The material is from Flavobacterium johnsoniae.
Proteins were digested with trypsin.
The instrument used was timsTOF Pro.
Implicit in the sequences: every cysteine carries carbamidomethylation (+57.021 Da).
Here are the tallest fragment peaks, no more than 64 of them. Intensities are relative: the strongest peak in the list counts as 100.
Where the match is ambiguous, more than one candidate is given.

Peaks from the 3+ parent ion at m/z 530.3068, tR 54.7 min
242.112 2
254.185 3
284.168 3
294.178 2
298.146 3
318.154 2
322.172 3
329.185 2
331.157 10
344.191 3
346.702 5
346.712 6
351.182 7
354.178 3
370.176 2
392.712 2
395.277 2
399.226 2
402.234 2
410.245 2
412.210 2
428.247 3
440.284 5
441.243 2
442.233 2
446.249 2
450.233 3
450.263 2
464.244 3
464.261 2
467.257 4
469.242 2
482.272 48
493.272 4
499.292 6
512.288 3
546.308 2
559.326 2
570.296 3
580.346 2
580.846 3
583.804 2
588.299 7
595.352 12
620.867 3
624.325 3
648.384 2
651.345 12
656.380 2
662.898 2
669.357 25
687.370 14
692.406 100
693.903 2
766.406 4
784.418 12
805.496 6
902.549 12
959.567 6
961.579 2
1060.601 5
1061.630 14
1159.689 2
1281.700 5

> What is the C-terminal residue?
Lysine, written K.

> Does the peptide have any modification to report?
Negative.

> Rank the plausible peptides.
TTGAVVTGPIPLPTHK
Probability correct: 99%

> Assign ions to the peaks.
284.168  y2
482.272  y4
595.352  y5
692.406  y6
346.712  y6²⁺
805.496  y7
902.549  y8
959.567  y9
1060.601  y10
1159.689  y11
580.346  y11²⁺
693.903  y14²⁺
331.157  b4
687.370  b8
784.418  b9
464.261  y4-H2O
620.867  y12-H2O²⁺
656.380  y13-H2O²⁺
242.112  b3-H2O
669.357  b8-H2O
766.406  b9-H2O
580.846  y11²⁺ 13C

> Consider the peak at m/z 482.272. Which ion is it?
The peak at m/z 482.272 is assigned to y4, which represents the last 4 residues (PTHK), charge 1+.

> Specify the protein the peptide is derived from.
Small ribosomal subunit protein uS10 (rpsJ, A5FMY2), residues 30 to 45.